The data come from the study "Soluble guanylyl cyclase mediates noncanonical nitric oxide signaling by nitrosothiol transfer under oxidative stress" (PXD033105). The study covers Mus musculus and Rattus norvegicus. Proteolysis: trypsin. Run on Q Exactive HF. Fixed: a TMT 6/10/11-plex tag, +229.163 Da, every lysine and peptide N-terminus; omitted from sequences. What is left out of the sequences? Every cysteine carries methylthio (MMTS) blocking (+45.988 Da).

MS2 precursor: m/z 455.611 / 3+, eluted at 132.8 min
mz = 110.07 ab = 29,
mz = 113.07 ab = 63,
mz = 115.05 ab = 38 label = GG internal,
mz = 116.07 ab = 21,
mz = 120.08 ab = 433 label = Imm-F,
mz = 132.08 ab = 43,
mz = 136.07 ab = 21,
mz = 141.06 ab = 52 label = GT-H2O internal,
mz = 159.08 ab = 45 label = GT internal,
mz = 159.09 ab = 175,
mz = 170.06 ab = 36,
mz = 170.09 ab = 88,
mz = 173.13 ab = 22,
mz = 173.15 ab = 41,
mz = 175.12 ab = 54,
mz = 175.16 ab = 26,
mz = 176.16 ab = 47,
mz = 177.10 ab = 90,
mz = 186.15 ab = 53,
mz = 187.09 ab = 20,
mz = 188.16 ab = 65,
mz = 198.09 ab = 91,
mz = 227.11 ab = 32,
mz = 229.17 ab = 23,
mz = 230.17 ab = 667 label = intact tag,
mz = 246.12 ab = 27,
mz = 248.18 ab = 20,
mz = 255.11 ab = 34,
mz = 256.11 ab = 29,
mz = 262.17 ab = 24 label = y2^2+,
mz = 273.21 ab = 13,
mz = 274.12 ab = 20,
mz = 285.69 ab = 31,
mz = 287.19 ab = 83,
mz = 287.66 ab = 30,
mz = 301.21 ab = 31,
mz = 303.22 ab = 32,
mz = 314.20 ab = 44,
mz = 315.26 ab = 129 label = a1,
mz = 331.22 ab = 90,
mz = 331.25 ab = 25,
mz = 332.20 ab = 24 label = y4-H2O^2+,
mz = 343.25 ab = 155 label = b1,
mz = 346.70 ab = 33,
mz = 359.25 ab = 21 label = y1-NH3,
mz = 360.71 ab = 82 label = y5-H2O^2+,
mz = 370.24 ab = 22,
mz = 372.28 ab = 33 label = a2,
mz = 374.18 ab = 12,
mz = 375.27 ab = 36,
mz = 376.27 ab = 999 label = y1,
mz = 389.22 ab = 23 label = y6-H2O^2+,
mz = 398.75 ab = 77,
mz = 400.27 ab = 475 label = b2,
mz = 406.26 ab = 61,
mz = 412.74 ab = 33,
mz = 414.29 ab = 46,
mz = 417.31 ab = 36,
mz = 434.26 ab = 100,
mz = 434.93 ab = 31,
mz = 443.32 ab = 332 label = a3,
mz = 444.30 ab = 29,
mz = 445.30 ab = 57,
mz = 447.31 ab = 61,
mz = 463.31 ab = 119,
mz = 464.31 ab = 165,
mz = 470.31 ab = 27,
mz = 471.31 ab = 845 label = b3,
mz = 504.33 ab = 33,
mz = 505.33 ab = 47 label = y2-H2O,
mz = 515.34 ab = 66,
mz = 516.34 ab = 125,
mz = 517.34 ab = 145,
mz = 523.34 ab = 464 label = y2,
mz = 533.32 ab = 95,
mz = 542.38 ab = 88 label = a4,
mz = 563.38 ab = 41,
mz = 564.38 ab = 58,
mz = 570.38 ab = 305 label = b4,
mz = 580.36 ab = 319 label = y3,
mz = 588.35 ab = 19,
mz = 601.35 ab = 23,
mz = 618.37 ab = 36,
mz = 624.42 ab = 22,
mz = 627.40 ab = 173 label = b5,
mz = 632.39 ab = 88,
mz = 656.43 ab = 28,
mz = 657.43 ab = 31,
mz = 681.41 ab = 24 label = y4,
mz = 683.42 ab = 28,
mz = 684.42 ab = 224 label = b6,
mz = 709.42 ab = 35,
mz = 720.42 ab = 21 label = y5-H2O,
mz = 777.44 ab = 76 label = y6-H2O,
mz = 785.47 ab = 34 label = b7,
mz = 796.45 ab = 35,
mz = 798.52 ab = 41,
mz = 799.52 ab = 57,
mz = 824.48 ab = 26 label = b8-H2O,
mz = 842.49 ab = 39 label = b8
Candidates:
1. LGAVGGTGFK: 0.99
Molecular formula: C57[13C]8H107N13[15N]2O16
Theoretical neutral mass: 1363.8229 Da
Matched intensity: 64%
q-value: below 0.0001